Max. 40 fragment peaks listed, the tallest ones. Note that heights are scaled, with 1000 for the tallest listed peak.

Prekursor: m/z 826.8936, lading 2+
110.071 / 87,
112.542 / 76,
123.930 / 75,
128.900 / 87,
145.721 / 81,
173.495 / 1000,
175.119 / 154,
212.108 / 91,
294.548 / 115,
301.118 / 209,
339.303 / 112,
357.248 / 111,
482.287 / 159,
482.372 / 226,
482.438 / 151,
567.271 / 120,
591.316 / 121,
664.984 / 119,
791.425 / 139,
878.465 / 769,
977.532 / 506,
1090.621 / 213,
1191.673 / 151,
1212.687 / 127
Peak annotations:
ion	m/z
y1	175.119
b3	301.118
y5	591.316
y7	791.425
y8	878.465
y9	977.532
y10	1090.621
y11	1191.673
Candidate peptides:
1. DGQC[Carboxymethyl]TLVSSLDSTLR, 0.99
PTMs: carboxymethylation on C4
Error: +0.2 ppm
Cleavages seen: 8 of 14
Taxon: Homo sapiens
Precursor neutral mass: 1651.773 Da
Residues whose order the peaks leave open: D1-Q3, S9-L10, D11-L14

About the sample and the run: The specimen is from Homo sapiens. Experimental condition: material: immortalized podocytes, streptavidin pulldown; treatment: BioID bait Rac1; genotype: wild type. Proteins were proteolysed with trypsin. Data were collected on Orbitrap Fusion.